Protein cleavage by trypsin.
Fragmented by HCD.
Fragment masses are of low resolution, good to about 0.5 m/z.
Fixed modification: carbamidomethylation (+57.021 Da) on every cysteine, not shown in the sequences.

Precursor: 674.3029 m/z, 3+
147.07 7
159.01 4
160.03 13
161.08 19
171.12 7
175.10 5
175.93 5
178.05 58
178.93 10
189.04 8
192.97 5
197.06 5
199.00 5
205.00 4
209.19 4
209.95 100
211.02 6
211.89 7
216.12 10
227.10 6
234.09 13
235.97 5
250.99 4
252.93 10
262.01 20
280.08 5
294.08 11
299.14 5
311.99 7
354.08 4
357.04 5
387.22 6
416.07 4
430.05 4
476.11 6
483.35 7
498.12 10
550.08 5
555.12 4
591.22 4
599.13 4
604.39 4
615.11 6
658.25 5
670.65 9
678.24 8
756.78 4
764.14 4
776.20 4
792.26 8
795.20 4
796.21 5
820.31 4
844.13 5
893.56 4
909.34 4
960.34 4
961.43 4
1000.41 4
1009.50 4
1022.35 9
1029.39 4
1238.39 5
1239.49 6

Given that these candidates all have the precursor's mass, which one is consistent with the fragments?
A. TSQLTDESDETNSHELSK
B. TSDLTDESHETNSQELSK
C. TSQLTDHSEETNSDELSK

TSQLTDHSEETNSDELSK, option C. Matched b and y ions: 7 for A, 6 for B and 14 for C.

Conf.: 0.99
Fragment annotation: 147.07 = y(1), 161.08 = a(2), 189.04 = b(2), 234.09 = y(2), 299.14 = b(3)-18, 430.05 = b(4), 476.11 = y(4), 591.22 = y(5), 615.11 = b(11)^2, 678.24 = y(6), 792.26 = y(7), 796.21 = y(14)^2, 960.34 = y(17)^2, 1022.35 = y(9), 1238.39 = y(11)